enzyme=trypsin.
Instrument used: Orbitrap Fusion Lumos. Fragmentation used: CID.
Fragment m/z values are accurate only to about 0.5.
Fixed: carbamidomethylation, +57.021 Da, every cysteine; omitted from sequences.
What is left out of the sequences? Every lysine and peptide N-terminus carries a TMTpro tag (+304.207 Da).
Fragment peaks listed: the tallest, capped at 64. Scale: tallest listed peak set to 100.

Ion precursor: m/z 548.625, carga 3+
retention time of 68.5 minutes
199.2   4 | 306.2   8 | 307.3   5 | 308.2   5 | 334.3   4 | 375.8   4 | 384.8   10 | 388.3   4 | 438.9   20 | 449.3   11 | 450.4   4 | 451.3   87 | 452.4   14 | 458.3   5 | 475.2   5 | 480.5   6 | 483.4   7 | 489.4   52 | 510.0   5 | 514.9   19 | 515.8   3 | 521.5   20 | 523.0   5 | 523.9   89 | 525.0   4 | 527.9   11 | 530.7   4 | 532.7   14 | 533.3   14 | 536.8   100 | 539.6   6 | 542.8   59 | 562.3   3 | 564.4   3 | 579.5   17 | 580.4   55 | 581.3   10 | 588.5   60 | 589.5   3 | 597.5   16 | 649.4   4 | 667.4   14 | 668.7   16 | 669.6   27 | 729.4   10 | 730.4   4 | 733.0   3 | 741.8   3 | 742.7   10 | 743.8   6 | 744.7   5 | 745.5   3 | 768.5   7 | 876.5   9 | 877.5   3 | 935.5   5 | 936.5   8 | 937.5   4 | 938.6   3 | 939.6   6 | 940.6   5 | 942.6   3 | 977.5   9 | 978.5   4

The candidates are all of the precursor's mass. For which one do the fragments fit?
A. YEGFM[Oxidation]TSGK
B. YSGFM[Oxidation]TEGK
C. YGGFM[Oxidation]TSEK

C fits best. For the b and y ions, the match counts are 4 for A, 2 for B and 12 for C.

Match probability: 99%
Assigned peaks:
y(4)²⁺ 384.8
b(5)²⁺ 438.9
y(5)-H2O²⁺ 449.3
y(1) 451.3
y(1) M+1 452.4
y(5)²⁺ 458.3
b(6)²⁺ 489.4
b(7)-H2O²⁺ 523.9
b(7)²⁺ 532.7
prec-H2O³⁺ 542.8
b(3)-H2O 564.4
y(2) 580.4
y(2) M+1 581.3
b(8)-H2O²⁺ or y(8)²⁺ 588.5
b(8)²⁺ 597.5
y(3)-H2O 649.4
y(3) 667.4
b(4) 729.4
b(4) M+1 730.4
y(4) 768.5
b(5) 876.5
b(5) M+1 877.5
b(6) 977.5
b(6) M+1 978.5